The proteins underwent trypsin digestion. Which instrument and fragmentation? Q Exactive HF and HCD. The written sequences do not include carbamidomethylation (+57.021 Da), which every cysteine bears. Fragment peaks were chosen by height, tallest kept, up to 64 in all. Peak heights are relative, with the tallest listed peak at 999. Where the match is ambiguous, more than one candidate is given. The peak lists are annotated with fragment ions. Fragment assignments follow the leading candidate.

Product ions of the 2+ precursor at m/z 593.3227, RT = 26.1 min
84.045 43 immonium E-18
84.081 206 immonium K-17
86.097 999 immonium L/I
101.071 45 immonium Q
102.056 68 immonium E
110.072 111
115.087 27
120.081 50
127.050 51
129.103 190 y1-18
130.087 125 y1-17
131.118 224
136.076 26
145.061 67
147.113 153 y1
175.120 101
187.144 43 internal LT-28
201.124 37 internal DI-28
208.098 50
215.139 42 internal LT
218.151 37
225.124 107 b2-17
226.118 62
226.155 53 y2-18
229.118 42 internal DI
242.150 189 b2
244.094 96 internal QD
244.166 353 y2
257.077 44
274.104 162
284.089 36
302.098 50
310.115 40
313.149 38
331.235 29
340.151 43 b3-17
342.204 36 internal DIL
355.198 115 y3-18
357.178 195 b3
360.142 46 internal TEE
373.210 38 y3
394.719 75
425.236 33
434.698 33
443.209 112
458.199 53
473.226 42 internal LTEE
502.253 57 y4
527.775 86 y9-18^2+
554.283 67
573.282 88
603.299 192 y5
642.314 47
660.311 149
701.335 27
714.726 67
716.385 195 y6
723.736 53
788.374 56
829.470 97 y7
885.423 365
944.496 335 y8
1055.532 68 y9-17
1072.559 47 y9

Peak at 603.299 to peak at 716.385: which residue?
The match is leucine or isoleucine (L/I): gap 113.086, residue mass 113.084.

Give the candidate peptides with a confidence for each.
* IQDILTEEPK [99%]

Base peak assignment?
m/z 86.097 is identified as immonium L/I, representing the immonium ion of leucine or isoleucine.

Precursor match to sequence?
The calculated m/z comes out at 593.3217, for an error of +1.7 ppm.